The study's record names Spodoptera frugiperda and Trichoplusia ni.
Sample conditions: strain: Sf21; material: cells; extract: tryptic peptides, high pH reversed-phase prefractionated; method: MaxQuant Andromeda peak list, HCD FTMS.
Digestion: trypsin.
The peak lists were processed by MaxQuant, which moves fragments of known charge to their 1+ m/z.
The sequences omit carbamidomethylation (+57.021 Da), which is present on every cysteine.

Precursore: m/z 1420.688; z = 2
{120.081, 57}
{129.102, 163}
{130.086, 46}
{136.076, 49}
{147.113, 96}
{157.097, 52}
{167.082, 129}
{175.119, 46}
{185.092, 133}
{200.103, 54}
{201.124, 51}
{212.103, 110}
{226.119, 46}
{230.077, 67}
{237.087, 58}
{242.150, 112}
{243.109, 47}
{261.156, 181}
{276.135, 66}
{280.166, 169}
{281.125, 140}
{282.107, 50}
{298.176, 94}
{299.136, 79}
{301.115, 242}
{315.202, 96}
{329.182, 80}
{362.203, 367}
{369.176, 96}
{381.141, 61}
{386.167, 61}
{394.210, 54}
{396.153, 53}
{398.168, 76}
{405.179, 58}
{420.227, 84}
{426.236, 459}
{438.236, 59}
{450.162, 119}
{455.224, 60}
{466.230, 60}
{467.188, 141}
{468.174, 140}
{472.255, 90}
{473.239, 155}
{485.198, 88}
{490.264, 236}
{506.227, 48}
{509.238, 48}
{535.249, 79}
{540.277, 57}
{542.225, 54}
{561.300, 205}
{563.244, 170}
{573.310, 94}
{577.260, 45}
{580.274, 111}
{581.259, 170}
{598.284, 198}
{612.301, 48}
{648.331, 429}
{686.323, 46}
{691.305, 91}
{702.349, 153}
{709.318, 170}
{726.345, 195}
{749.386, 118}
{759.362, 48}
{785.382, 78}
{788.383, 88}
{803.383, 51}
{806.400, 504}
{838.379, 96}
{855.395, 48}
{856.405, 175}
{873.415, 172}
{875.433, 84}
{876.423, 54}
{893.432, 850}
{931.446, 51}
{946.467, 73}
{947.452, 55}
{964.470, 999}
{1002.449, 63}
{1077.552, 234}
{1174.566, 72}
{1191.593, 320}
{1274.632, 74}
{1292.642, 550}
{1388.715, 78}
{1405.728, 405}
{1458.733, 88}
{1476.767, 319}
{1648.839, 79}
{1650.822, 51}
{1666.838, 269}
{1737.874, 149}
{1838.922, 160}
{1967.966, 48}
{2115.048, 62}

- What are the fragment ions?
  120.081 immonium F
129.102 y1-H2O
130.086 y1-NH3
147.113 y1
157.097 internal-PS-CO
167.082 internal-PS-H2O
185.092 internal-PS
200.103 internal-AQ
201.124 internal-SL
212.103 internal-NP
230.077 internal-DN
242.150 internal-LQ
261.156 y2
276.135 internal-QF
280.166 internal-PSL-H2O
281.125 internal-NPS-H2O
298.176 internal-PSL
299.136 internal-NPS
301.115 b3
329.182 internal-SLQ
362.203 y3
381.141 b4-NH3
398.168 b4
405.179 internal-QFE
426.236 internal-PSLQ
467.188 b5-H2O
468.174 b5-NH3
472.255 y4-H2O
473.239 y4-NH3
485.198 b5
490.264 y4
506.227 internal-QFET
561.300 y5
580.274 b6-H2O
581.259 b6-NH3
598.284 b6
648.331 y6
702.349 internal-PSLQFE
709.318 b7-NH3
726.345 b7
749.386 y7
788.383 y8-H2O
806.400 y8
855.395 b8-H2O
873.415 b8
893.432 y9
946.467 y10-H2O
947.452 y10-NH3
964.470 y10
1002.449 b9
1077.552 y11
1174.566 y12-NH3
1191.593 y12
1274.632 y13-H2O
1292.642 y13
1388.715 y14-NH3
1405.728 y14
1476.767 y15
1648.839 y16-H2O
1666.838 y16
1737.874 y17
1838.922 y18
1967.966 y19
2115.048 y20

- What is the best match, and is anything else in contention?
  1. ADNPSLQFETAW(kyn)ALTNIASGTSAQTNK [90%]